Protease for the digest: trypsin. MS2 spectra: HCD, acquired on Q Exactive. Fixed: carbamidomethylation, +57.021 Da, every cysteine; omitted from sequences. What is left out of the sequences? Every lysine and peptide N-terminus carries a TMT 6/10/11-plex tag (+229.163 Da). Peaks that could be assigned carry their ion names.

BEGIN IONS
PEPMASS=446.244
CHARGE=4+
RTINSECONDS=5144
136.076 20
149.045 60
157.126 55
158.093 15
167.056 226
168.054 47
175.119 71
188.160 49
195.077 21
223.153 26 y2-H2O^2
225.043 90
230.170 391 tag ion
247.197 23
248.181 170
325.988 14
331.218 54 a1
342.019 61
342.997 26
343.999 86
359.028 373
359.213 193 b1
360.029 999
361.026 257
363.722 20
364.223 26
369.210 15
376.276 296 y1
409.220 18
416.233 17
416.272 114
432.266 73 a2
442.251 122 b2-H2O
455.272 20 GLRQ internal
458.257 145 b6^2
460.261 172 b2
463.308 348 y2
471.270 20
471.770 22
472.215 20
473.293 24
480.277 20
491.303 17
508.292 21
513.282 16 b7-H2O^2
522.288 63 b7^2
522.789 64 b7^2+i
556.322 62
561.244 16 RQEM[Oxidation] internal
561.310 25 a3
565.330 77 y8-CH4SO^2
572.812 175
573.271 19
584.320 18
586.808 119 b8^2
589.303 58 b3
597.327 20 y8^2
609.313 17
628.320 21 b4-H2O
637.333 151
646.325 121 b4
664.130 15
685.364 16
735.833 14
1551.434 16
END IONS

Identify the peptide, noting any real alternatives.
ETEGLRQEM[Oxidation]SK - high, 99%

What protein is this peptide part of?
Apolipoprotein A-I (APOA1, P02647), residues 102 to 112.

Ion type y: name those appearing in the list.
y1, y2 and y8.